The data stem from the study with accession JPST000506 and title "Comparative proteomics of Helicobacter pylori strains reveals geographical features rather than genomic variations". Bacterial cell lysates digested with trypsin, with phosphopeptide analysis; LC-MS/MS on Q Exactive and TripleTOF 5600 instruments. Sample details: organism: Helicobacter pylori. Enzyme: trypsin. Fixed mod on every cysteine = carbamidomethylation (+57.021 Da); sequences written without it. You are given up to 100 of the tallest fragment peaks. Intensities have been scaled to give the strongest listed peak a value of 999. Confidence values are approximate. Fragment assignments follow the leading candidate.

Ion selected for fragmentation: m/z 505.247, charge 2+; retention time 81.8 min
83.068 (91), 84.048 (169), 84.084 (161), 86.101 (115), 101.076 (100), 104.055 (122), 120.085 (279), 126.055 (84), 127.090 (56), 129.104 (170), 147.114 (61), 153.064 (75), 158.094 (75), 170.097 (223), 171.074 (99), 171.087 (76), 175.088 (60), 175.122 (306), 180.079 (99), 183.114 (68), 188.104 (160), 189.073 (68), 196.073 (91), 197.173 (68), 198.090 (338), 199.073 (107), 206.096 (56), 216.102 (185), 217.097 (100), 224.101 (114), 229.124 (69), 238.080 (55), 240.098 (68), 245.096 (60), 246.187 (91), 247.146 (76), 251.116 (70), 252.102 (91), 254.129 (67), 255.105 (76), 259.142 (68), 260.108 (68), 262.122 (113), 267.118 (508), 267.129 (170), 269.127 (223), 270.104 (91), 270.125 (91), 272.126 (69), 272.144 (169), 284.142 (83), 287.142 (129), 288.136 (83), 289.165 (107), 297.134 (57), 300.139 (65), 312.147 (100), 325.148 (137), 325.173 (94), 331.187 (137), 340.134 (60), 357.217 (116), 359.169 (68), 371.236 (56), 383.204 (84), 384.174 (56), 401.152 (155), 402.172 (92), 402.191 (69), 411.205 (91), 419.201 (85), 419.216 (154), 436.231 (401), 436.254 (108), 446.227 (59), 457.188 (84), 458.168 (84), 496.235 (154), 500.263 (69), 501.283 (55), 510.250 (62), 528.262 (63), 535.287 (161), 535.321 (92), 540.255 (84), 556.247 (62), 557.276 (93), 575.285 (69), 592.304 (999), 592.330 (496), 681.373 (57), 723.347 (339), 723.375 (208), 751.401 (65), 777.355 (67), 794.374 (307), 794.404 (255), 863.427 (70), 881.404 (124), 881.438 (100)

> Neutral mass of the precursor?
Result 1008.479 Da; calc: (m/z − 1.00728) × 2.

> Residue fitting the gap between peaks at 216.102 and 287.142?
The separation is 71.040, consistent with alanine (A) at residue mass 71.037.

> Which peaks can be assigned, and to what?
* 175.122 = y1
* 289.165 = y2
* 436.231 = y3
* 592.330 = y5
* 723.347 = y6
* 794.404 = y7
* 881.438 = y8
* 216.102 = b2
* 287.142 = b3
* 158.094 = y1-17
* 419.201 = y3-17
* 575.285 = y5-17
* 863.427 = y8-18
* 198.090 = b2-18
* 199.073 = b2-17
* 269.127 = b3-18
* 270.104 = b3-17
* 401.152 = b4-17
* 457.188 = b5-18
* 458.168 = b5-17
* 556.247 = b6-18
* 188.104 = a2
* 259.142 = a3
* 496.235 = precursor-18^2+
* 260.108 = int. AMG
* 104.055 = imm(M)
* 120.085 = imm(F)

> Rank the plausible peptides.
QSAMGVFNR
Estimated probability: 99%

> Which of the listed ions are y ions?
y1, y2, y3, y5, y6, y7 and y8.